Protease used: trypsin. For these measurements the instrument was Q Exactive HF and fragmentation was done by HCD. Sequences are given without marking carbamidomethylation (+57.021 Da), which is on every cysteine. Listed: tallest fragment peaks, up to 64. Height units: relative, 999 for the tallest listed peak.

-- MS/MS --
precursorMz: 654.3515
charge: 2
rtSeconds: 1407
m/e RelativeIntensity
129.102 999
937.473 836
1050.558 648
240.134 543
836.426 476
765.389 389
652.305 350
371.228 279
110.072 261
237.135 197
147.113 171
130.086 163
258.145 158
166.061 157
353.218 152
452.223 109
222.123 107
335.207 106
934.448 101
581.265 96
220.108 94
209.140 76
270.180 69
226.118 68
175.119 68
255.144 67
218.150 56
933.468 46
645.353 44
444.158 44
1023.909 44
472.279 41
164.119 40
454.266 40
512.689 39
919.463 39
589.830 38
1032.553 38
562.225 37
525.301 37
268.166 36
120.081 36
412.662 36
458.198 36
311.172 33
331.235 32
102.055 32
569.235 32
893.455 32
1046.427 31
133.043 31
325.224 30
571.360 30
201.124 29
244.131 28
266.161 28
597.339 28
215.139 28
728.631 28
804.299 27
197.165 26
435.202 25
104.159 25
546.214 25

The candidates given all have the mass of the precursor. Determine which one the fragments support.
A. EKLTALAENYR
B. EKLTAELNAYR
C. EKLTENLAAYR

The answer is A.

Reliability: 99%
Peak annotations: 102.06: a1, 175.12: y1, 215.14: internal-LT, 240.13: b2-H2O, 258.15: b2, 353.22: b3-H2O, 371.23: b3, 435.20: y3-NH3, 452.22: y3, 454.27: b4-H2O, 472.28: b4, 525.30: b5-H2O, 581.27: y4, 589.83: y10 2+, 652.31: y5, 765.39: y6, 836.43: y7, 919.46: y8-H2O, 937.47: y8, 1032.55: y9-H2O, 1050.56: y9